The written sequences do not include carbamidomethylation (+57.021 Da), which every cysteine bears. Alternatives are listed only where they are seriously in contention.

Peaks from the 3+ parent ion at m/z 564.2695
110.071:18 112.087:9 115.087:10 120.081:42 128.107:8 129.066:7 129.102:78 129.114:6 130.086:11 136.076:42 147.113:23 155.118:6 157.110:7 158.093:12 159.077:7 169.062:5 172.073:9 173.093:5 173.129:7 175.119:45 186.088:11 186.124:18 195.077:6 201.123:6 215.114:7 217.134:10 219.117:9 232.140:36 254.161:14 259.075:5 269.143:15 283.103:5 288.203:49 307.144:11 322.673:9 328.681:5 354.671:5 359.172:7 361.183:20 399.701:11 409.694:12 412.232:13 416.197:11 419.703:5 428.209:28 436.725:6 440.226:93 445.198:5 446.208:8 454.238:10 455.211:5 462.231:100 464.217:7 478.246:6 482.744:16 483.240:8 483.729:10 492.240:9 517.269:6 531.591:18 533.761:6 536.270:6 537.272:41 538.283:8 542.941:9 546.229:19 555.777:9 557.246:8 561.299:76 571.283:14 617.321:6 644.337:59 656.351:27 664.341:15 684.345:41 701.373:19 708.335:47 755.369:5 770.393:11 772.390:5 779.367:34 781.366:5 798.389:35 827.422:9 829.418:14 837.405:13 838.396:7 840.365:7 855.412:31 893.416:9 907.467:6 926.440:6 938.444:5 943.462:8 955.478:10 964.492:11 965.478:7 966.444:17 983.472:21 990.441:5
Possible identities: {"RPGEPFNGQM(+15.99)VTEGR": "99%"}
Modifications: oxidation on M10
Monoisotopic mass: 1689.7893 Da
Mass error: -1.6 ppm
Matched intensity: 59%
Fragment assignments:
| m/z | ion |
|---|---|
| 462.231 | y4 |
| 440.226 | b4 |
| 561.299 | y5 |
| 644.337 | y6-CH4SO |
| 708.335 | y6 |
| 175.119 | y1 |
| 120.081 | Imm-F |
| 684.345 | b6 |
| 232.140 | y2 |
| 798.389 | b7 |
| 855.412 | b8 |
| 428.209 | b8^2+ |
| 656.351 | a6 |
| 983.472 | b9 |
| 361.183 | y3 |
| 966.444 | b9-NH3 |
| 269.143 | b5^2+ |
| 829.418 | y8-CH4SO |
| 254.161 | b2 |
| 837.405 | b8-H2O |
| 412.232 | a4 |
| 409.694 | y7-H2O^2+ |
| 158.093 | y1-NH3 |
| 186.088 | GQ internal |
| 399.701 | b7^2+ |
| 770.393 | a7 |
| 483.729 | b9-NH3^2+ |
| 955.478 | a9 |
| 322.673 | y6-CH4SO^2+ |
| 893.416 | y8 |
| 112.087 | Imm-R-NH3 |
| 172.073 | NG internal |
| 542.941 | parent-CH4SO^3+ |
| 492.240 | b9^2+ |
| 943.462 | y9-CH4SO |
| 557.246 | b10-NH3^2+ |
| 359.172 | PFN internal |
| 173.129 | VT-CO internal |
| 215.114 | y2-NH3 |
| 157.110 | y1-H2O |
| 201.123 | VT internal |
| 129.114 | a1 |
| 772.390 | y7-CH4SO |
| 354.671 | y6^2+ |
| 781.366 | b7-NH3 |

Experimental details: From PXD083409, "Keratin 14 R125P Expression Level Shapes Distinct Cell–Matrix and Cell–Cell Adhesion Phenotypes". Organism: Homo sapiens. Protease for the digest: trypsin. Tandem mass spectra were obtained on Q Exactive HF.